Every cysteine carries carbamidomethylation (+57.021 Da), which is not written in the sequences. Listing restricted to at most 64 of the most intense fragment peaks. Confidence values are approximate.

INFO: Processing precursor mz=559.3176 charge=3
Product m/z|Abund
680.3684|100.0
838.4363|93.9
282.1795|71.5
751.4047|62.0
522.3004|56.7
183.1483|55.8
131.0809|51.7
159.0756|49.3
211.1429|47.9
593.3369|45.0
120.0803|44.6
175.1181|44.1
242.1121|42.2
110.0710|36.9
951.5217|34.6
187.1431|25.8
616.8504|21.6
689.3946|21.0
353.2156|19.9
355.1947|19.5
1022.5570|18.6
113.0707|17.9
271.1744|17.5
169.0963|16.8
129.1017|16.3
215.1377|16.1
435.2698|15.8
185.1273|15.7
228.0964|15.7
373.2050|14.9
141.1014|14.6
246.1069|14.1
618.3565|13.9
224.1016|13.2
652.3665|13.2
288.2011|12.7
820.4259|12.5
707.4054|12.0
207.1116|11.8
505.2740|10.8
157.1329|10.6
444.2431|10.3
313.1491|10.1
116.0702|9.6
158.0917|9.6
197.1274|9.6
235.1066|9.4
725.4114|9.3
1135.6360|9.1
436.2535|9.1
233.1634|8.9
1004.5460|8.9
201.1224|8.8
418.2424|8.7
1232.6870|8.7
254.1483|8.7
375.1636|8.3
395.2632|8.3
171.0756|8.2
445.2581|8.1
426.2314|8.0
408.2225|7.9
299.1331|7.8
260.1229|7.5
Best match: ASTIAPLALSASASFIR (confident)
Mods: none | Formula: C75H126N20O23 | Explained intensity: 86% | Bonds covered: 15 of 16 | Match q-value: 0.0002 | Source protein: BMA-MYO-3 (Bma-myo-3, A0A1P6BIP7) | Neutral mass: 1674.931 Da | Order not shown by the fragments: A1-S2
Annotation:
| m/z | ion |
|---|---|
| 120.0803 | imm. F |
| 131.0809 | a2 |
| 141.1014 | internal-AP-CO |
| 157.1329 | internal-IA-CO |
| 158.0917 | y1-NH3 |
| 159.0756 | b2 |
| 169.0963 | internal-AP |
| 175.1181 | y1 |
| 183.1483 | internal-PL-CO |
| 185.1273 | internal-IA |
| 187.1431 | internal-TI-CO |
| 197.1274 | internal-TI-H2O |
| 201.1224 | internal-LS |
| 207.1116 | internal-SF-CO |
| 211.1429 | internal-PL |
| 215.1377 | internal-TI |
| 228.0964 | internal-SAS-H2O |
| 235.1066 | internal-SF |
| 242.1121 | b3-H2O |
| 246.1069 | internal-SAS |
| 260.1229 | b3 |
| 271.1744 | y2-NH3 |
| 282.1795 | internal-IAP |
| 288.2011 | y2 |
| 353.2156 | internal-APLA |
| 355.1947 | b4-H2O |
| 373.2050 | b4 |
| 395.2632 | internal-IAPL |
| 418.2424 | y3-NH3 |
| 426.2314 | b5-H2O |
| 435.2698 | y3 |
| 444.2431 | b5 |
| 505.2740 | y4-NH3 |
| 522.3004 | y4 |
| 593.3369 | y5 |
| 616.8504 | y12++ |
| 652.3665 | y13++ |
| 680.3684 | y6 |
| 707.4054 | b8-H2O |
| 725.4114 | b8 |
| 751.4047 | y7 |
| 820.4259 | y8-H2O |
| 838.4363 | y8 |
| 951.5217 | y9 |
| 1004.5460 | y10-H2O |
| 1022.5570 | y10 |
| 1135.6360 | y11 |
| 1232.6870 | y12 |

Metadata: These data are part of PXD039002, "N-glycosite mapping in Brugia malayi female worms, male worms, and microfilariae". Sample organism: Brugia malayi. Proteolytic enzyme: trypsin. The data come from Q Exactive.